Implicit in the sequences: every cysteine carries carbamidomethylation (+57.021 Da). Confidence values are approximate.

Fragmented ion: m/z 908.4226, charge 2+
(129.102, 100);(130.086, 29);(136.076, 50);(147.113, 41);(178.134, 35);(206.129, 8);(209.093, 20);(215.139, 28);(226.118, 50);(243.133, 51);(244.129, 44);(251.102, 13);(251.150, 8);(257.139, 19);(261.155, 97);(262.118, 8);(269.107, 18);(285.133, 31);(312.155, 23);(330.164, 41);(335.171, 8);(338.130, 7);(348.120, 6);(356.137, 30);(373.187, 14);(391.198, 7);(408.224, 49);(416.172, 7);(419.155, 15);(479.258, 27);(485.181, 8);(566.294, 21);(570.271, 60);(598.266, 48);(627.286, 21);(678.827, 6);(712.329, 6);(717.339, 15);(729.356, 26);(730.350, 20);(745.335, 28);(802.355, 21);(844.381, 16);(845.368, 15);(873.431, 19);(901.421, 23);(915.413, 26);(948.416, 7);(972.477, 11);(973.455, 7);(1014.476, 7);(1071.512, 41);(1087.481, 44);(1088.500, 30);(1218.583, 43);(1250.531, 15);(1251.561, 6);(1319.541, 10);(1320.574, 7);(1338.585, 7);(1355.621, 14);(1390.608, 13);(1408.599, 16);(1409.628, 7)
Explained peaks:
- 147.113: y1 +K
- 261.155: y2 +N
- 408.224: y3 +F
- 479.258: y4 +A
- 566.294: y5 +S
- 729.356: y6 +Y
- 844.381: y7 +D
- 915.413: y8 +A
- 1014.476: y9 +V
- 1071.512: y10 +G
- 1218.583: y11 +F
- 1355.621: y12 +H
- 243.133: b2 +LE
- 330.164: b3 +S
- 598.266: b5 +MH
- 745.335: b6 +F
- 802.355: b7 +G
- 901.421: b8 +V
- 972.477: b9 +A
- 1087.481: b10 +D
- 1250.531: b11 +Y
- 1408.599: b13 +SA
- 129.102: y1-H2O
- 130.086: y1-NH3
- 244.129: y2-NH3
- 391.198: y3-NH3
- 712.329: y6-NH3
- 1338.585: y12-NH3
- 312.155: b3-H2O
- 1390.608: b13-H2O
- 215.139: a2
- 570.271: a5
- 717.339: a6
- 873.431: a8
- 251.102: int. YS
- 257.139: int. HF-CO
- 262.118: int. FN
- 269.107: int. MH
- 285.133: int. HF
- 338.130: int. SMH-H2O
- 348.120: int. ESM
- 356.137: int. SMH
- 416.172: int. MHF
- 485.181: int. ESMH
- 136.076: immonium Y
Best candidate: LESMHFGVADYSAFNK
Confidence in the match: 99%
Chemical formula: C82H118N20O25S
Precursor error: +0.5 ppm
Backbone bonds with an ion: 14 of 15
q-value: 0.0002
Neutral mass: 1814.831 Da

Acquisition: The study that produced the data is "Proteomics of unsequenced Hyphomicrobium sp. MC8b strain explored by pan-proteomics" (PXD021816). The biological material was derived from Hyphomicrobium sp. MC8b. Recorded for this sample: strain: MC8b; material: cells; medium: mineral minimal medium; time: exponential phase; genome: PRJEB40967. Protease used: trypsin. Spectrometer: Q Exactive HF.